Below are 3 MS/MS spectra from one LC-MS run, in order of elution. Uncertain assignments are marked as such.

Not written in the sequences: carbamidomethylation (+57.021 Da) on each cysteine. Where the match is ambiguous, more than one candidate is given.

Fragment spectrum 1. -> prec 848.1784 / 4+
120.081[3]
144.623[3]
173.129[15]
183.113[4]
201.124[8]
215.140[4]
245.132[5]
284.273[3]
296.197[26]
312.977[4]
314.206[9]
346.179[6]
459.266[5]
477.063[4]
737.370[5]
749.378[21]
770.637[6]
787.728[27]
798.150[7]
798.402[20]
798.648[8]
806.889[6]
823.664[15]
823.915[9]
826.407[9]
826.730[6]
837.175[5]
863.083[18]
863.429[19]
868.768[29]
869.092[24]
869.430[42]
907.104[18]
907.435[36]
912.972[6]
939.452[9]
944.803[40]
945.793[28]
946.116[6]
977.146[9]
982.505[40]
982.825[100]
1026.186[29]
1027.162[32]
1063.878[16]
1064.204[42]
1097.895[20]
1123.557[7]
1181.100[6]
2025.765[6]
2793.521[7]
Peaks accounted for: 1123.557 -> y10 | 749.378 -> y13++ +AFR | 806.889 -> y14++ +D | 863.429 -> y15++ +I | 912.972 -> y16++ +V | 1181.100 -> y20++ | 787.728 -> y20+++ | 868.768 -> y22+++ +QN[Deamidated] | 907.104 -> y23+++ +D | 944.803 -> y24+++ +L | 1026.186 -> y26+++ +ML | 1063.878 -> y27+++ +L | 798.150 -> y27++++ | 201.124 -> b2 +VT | 314.206 -> b3 +L | 982.505 -> b17++ | 183.113 -> b2-H2O | 296.197 -> b3-H2O | 823.915 -> b14-H2O++ | 173.129 -> a2 | 215.140 -> internal TL | 245.132 -> internal LM | 346.179 -> internal TLM | 459.266 -> internal TLML | 120.081 -> imm F | 798.402 -> y27++++ isotope | 798.648 -> y27++++ 2nd isotope | 907.435 -> y23+++ isotope | 1064.204 -> y27+++ isotope
Proposed peptides:
  VTLMLLDQN[Deamidated]NREHVIDAFRPDVTSSSFQR | 55%
  VTLMLLDQ[Deamidated]NNREHVIDAFRPDVTSSSFQR | 25%
  VTLMLLDQNN[Deamidated]REHVIDAFRPDVTSSSFQR | 5%
The fragments leave the site open.

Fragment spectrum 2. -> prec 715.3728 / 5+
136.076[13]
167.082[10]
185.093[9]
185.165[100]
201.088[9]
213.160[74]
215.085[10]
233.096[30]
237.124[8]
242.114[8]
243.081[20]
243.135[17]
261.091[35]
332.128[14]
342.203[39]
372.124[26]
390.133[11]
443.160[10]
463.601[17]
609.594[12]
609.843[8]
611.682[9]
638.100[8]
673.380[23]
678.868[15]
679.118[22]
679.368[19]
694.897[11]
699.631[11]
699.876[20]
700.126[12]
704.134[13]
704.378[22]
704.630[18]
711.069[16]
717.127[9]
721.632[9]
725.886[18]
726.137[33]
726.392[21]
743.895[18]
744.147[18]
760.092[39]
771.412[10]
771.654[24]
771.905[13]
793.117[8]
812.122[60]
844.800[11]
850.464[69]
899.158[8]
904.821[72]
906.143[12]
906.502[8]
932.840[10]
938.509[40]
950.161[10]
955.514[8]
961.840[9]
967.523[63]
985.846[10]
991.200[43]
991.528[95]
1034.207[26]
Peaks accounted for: 694.897 -> y12++ | 463.601 -> y12+++ | 673.380 -> y17+++ | 711.069 -> y18+++ +I | 760.092 -> y19+++ +F | 793.117 -> y20+++ +V | 812.122 -> y21+++ +G | 850.464 -> y22+++ +D | 904.821 -> y23+++ +Y | 938.509 -> y24+++ +T | 967.523 -> y25+++ +S | 991.200 -> y26+++ +A | 213.160 -> b2 +VL | 342.203 -> b3 +E | 1034.207 -> b26+++ | 743.895 -> y13-NH3++ | 185.165 -> a2 | 201.088 -> internal EA | 233.096 -> internal EM-CO | 243.081 -> internal EM-H2O | 243.135 -> internal LE | 261.091 -> internal EM | 332.128 -> internal MEA | 372.124 -> internal EME-H2O | 390.133 -> internal EME | 136.076 -> imm Y | 991.528 -> y26+++ isotope
Proposed peptides:
  VLEMEASTYDGVFIWKISDFARKRQEAVAGR | 90%
Precursor mass error: +0.9 ppm

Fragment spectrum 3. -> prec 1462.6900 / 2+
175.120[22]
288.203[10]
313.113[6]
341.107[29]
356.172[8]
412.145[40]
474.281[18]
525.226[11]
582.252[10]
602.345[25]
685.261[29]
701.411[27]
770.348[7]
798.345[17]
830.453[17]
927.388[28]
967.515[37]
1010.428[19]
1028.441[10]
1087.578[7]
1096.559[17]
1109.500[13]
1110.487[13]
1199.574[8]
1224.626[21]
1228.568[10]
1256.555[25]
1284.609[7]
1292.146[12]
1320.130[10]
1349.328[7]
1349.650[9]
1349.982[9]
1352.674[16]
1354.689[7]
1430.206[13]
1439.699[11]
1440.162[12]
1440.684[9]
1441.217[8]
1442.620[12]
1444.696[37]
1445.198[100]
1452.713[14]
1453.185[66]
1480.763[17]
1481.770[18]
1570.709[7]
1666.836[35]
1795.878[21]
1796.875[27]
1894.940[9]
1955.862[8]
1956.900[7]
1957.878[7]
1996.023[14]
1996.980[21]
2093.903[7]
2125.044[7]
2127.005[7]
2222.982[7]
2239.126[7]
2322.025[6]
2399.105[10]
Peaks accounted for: 175.120 -> y1 +R | 288.203 -> y2 +L | 474.281 -> y3 +W | 602.345 -> y4 +Q | 701.411 -> y5 +V | 830.453 -> y6 +E | 967.515 -> y7 +H | 1096.559 -> y8 +E | 1224.626 -> y9 +Q | 1352.674 -> y10 +Q | 1480.763 -> y11 +K | 1666.836 -> y13 +GE | 1795.878 -> y14 +E | 1894.940 -> y15 +V | 1996.023 -> y16 +T | 2125.044 -> y17 +E | 1199.574 -> y19++ +CL | 1284.609 -> y21++ +IG | 1320.130 -> y22++ +A | 356.172 -> b3 +FHA | 1956.900 -> b17 | 2222.982 -> b19 +HE | 1453.185 -> precursor-H2O++ | 1481.770 -> y11 isotope | 1796.875 -> y14 isotope
Proposed peptides:
  FHAIGCLETVEGEKQQEHEVQWLR via the M+1 peak | 90%

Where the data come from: The sample derives from Homo sapiens. Protease: trypsin. Fragmentation = HCD.